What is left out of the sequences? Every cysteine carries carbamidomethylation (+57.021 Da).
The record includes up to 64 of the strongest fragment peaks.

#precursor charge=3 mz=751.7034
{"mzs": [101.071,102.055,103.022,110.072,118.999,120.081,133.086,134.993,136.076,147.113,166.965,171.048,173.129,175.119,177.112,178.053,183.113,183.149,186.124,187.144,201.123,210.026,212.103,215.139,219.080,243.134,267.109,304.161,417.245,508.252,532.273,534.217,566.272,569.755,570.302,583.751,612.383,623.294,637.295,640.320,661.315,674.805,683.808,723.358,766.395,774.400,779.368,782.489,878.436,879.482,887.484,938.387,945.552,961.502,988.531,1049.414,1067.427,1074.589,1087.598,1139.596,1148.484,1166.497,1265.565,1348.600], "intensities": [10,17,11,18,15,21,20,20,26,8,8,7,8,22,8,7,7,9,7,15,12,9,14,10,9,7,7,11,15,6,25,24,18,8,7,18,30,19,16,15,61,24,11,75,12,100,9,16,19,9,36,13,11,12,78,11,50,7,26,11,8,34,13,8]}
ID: EHQLEN(deam)GEEVVTLLEDLER
How sure: very strong
Formula: C95H153N25O38
Monoisotopic mass: 2252.0808 Da
Mass error: +3.3 ppm
Matched intensity: 60%
Bond coverage: 14 of 18
Source protein: Zinc finger protein with KRAB and SCAN domains 8 (ZKSCAN8, Q15776)
Position in protein: 113-131
Stretches of unproven order: E1-H2, Q3-L4, N6-E8
Fragment ions: immonium Q (101.071), a(1) (102.055), immonium H (110.072), internal-VT-CO (173.129), y(1) (175.119), internal-VT-H2O (183.113), internal-TL-CO (187.144), internal-VT (201.123), internal-TL (215.139), internal-LE (243.134), b(2) (267.109), y(2) (304.161), y(3) (417.245), b(4) (508.252), y(4) (532.273), b(9)²⁺ (534.217), b(10)²⁺ (583.751), b(5) (637.295), y(5) (661.315), b(12)-H2O²⁺ (674.805), b(12)²⁺ (683.808), y(6) (774.400), y(7) (887.484), b(8) (938.387), y(8) (988.531), b(9)-H2O (1049.414), b(9) (1067.427), y(9) (1087.598), b(10)-H2O (1148.484), b(10) (1166.497), b(11) (1265.565), b(12)-H2O (1348.600)

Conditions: Sample from Homo sapiens. Conditions of this sample: strain: U2OS; material: cells; method: Q Exactive HF. The protein sample was treated with trypsin for digestion. Peptides were fragmented with HCD.